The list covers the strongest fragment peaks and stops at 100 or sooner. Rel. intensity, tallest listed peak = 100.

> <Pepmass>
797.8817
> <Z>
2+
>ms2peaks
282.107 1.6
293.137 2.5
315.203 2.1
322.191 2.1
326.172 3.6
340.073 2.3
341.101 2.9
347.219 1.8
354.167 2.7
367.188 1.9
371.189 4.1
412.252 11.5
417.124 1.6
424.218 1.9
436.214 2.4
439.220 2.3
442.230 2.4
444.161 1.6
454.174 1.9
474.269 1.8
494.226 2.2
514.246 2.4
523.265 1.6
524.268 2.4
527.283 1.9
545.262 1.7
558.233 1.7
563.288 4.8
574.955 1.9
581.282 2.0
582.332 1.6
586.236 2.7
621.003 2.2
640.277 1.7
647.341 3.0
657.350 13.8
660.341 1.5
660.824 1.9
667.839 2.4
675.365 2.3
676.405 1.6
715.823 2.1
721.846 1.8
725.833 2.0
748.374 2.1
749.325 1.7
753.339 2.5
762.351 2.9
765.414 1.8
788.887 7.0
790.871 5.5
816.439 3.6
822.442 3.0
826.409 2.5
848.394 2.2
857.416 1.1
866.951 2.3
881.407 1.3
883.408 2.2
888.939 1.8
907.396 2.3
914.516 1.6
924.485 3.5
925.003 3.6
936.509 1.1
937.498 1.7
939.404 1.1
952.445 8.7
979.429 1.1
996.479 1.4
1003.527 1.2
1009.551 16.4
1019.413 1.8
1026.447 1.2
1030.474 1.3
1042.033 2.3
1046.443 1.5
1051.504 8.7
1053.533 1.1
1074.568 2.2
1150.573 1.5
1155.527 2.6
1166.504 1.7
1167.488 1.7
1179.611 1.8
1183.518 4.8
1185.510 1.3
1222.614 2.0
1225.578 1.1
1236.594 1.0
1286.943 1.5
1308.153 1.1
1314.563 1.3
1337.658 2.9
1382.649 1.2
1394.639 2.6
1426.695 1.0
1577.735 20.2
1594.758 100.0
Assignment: QELAVFC(+57.02)SPEPPAK + a sodium ion in place of a proton (+21.982 Da) (site open)
Match confidence: low
Neutral mass: 1593.749 Da
Ions assigned: y3 (315.203), y4 (412.252), y5 (563.288), y6 (660.341), y8 (907.396), y12 (1337.658), b3 (371.189), b4 (442.230), b7 (848.394), b10 (1183.518), y5-H2O (545.262), y12-NH3++ (660.824), b3-NH3 (354.167), b4-H2O (424.218), b5-NH3 (524.268), p-H2O++ (788.887), p (1594.758)

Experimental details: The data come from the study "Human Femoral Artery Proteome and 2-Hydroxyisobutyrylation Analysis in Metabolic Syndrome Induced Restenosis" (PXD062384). Sample: Homo sapiens. Proteolytic enzyme: trypsin. The experiment used timsTOF Pro as its mass spectrometer. Note that fragments of known charge are reported as if singly charged.